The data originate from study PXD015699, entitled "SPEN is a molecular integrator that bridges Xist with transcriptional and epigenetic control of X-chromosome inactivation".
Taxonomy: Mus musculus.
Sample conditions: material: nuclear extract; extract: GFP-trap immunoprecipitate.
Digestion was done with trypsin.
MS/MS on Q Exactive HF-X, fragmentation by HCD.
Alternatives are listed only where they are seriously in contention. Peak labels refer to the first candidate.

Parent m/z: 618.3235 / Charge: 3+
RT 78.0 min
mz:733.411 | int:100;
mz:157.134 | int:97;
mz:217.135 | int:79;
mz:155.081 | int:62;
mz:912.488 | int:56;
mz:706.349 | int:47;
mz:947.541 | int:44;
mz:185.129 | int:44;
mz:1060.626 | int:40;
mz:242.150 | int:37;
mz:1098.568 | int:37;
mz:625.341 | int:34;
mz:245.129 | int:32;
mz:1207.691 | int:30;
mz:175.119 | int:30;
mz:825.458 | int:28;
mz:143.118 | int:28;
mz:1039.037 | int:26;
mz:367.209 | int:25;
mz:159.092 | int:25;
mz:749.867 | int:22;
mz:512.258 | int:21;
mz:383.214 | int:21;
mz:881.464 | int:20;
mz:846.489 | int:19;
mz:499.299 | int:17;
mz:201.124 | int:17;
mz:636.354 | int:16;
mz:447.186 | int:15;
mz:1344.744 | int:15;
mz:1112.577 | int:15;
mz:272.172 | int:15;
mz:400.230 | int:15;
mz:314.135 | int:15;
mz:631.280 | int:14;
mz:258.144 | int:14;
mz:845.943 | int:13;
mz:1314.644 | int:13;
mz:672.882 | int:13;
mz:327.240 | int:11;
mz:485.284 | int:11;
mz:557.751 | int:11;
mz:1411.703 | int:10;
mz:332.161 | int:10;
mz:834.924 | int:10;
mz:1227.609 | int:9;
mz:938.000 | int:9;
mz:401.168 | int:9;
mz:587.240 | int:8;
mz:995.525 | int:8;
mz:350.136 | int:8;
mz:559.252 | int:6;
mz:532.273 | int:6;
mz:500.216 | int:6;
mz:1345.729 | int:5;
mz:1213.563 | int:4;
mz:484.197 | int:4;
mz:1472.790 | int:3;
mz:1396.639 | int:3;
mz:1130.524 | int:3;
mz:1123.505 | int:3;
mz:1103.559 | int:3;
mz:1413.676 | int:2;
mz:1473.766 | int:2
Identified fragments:
175.119: y1 +R
383.214: y3 +HA
512.258: y4 +E
625.341: y5 +L
825.458: y7 +SI
912.488: y8 +S
1098.568: y9 +W
1227.609: y10 +E
1314.644: y11 +S
1411.703: y12 +P
706.349: y12++
749.867: y13++ +S
834.924: y15++ +GL
185.129: b2 +AL
242.150: b3 +G
157.134: a2
258.144: int GLS
314.135: int PSE
401.168: int SPSE
500.216: int PSEW
159.092: immonium W
Sequence: ALGLSPSEWSSILEHAR
Posterior probability: 0.99
Modifications: none | Chemical formula: C82H129N23O26 | Theoretical neutral mass: 1851.9479 Da | Error: +0.4 ppm | Cleavages seen: 13 of 16 | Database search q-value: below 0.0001 | Source protein: CST complex subunit CTC1 (Ctc1, Q5SUQ9) | Protein positions: 1091-1107 | Residues the ladder does not order: A1-L2, S11-I12, H15-A16